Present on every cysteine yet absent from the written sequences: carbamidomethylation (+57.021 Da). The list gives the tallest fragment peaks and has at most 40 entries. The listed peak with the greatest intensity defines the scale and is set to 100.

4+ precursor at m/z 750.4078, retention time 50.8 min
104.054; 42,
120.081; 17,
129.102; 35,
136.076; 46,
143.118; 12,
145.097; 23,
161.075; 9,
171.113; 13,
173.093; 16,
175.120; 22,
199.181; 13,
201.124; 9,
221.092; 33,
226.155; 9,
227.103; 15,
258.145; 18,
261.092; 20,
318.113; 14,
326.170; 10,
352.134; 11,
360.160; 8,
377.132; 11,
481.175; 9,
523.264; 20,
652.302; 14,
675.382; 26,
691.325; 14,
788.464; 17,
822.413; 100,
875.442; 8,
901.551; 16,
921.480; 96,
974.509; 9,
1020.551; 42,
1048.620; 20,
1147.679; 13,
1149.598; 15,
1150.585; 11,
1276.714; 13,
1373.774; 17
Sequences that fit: {"TASGIIIPDTAQEKTQTAVVVAIGDDKEK": "weak, 60%", "something else": "weak, 40%"}
Observed mass: 2997.602 Da
Fragment assignments: 691.325 = y6, 875.442 = y8, 974.509 = y9, 173.093 = b2, 129.102 = y1-H2O, 258.145 = y2-H2O, 145.097 = a2
Apparently also in the isolation window: YGMEVVGIEQGYR [z=2] - 175.120 = y1, 221.092 = b2, 352.134 = b3, 481.175 = b4, 523.264 = y4, 652.302 = y5, 822.413 = y7, 921.480 = y8, 1020.551 = y9, 1149.598 = y10

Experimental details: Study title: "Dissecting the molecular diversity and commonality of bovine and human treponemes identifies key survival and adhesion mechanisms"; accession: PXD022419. Conditions of this sample: material: cell pellet. Digestion protease: trypsin. Spectrometer: Q Exactive.